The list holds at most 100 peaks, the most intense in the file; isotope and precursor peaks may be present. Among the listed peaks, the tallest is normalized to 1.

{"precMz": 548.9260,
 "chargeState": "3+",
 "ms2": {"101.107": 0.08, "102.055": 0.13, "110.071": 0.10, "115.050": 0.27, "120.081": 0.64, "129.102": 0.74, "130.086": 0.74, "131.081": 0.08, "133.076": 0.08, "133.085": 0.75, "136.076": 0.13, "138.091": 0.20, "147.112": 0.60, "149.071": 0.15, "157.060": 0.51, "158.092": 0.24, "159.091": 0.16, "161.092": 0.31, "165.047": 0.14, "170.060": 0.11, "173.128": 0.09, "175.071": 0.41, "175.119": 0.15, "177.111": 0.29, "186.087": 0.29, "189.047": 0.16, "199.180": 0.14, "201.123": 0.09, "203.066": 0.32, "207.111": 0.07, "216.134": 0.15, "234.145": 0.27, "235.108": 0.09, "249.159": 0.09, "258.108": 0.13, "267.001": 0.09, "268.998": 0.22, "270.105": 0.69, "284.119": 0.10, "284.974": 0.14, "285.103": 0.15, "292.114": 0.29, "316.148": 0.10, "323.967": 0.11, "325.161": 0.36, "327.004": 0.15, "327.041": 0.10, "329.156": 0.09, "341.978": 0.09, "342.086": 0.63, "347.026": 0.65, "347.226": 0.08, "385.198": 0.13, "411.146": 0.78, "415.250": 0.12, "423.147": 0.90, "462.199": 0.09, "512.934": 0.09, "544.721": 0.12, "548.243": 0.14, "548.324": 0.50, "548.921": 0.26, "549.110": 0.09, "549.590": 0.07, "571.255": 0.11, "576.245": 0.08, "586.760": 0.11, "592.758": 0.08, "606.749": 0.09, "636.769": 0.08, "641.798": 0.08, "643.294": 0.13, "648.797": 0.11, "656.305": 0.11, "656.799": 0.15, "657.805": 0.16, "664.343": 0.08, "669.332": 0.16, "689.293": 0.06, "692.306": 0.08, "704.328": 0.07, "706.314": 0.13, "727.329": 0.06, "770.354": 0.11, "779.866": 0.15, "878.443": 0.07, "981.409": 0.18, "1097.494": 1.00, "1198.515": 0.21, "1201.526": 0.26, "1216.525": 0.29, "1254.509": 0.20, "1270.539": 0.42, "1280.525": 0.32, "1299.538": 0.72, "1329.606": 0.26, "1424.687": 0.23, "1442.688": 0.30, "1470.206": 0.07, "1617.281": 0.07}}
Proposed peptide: SDLISQVAESTELSK with a calcium ion in place of two protons (+37.947 Da) (unlocalised) - fairly high, 90%
Precursor neutral mass: 1643.756 Da
Annotated peaks: 101.107 imm K, 102.055 imm E, 129.102 y1-H2O, 130.086 y1-NH3, 147.112 y1, 175.071 a2, 203.066 b2, 216.134 y2-H2O, 234.145 y2, 316.148 b3, 347.226 y3, 548.921 prec^3, 656.305 y12-H2O^2, 656.799 y12-NH3^2, 664.343 y6, 770.354 y14-H2O^2, 981.409 b9, 1198.515 y11-H2O, 1216.525 y11, 1280.525 b12-H2O, 1329.606 y12, 1424.687 y13-H2O, 1442.688 y13

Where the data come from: The protease here was trypsin. Tandem mass spectra were obtained on Q Exactive. Peaks come from MaxQuant's processed lists, in which most multiply charged fragments are given as 1+.